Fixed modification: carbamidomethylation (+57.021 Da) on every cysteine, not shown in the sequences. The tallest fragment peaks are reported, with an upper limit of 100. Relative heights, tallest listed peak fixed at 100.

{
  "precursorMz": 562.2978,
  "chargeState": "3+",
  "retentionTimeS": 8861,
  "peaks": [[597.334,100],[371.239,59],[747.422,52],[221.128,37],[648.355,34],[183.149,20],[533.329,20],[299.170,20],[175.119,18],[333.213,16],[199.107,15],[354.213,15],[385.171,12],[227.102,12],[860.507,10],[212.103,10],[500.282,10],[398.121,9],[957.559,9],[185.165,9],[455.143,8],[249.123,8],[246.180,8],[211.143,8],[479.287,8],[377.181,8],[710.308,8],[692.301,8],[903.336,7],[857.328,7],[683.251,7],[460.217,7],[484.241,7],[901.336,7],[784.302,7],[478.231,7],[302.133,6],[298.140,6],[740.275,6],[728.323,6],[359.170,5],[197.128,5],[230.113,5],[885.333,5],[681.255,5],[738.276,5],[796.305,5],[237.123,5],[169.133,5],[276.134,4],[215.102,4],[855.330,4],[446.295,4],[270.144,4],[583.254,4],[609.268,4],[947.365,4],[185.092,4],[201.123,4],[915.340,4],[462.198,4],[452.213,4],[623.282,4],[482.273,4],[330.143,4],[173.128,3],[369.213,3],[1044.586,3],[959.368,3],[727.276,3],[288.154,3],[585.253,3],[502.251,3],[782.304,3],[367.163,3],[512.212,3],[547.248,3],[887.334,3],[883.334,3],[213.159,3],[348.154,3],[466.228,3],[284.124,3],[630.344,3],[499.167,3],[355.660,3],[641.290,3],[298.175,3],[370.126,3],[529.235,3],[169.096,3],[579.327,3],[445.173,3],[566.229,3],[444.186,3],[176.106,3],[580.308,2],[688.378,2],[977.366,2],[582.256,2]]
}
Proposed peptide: TFQTYSPIVDSLSVK
How sure: high
PTMs: none
Molecular formula: C77H121N17O25
Monoisotopic mass: 1683.8720 Da
Explained intensity: 34%
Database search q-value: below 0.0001
From protein: Large ribosomal subunit protein bL19 (rplS, Q9HXQ2)
Organism: Pseudomonas aeruginosa
Order not shown by the fragments: T1-F2, V14-K15
Annotation: 747.422 (y7+) | 221.128 (a2+) | 648.355 (y6+) | 533.329 (y5+) | 333.213 (y3+) | 860.507 (y8+) | 957.559 (y9+) | 249.123 (b2+) | 246.180 (y2+) | 479.287 (y9++) | 377.181 (b3+) | 710.308 (b6-H2O+) | 460.217 (b4-H2O+) | 478.231 (b4+) | 302.133 (int(VDS)) | 728.323 (b6+) | 359.170 (b3-H2O+) | 446.295 (y4+) | 270.144 (int(SLS-H2O)) | 623.282 (b5-H2O+) | 330.143 (int(YSP-H2O)) | 1044.586 (y10+) | 288.154 (int(SLS)) | 348.154 (int(YSP)) | 284.124 (int(VDS-H2O)) | 630.344 (y6-H2O+) | 641.290 (b5+) | 298.175 (int(SPI))

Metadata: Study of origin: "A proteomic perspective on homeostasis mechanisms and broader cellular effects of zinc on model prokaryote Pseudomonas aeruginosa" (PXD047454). Sampled organism(s): Pseudomonas aeruginosa PAO1. The sample: material: cells; medium: M9 minimal medium; time: 16 h (mid-log phase). Protease used: trypsin. MS used: Q Exactive.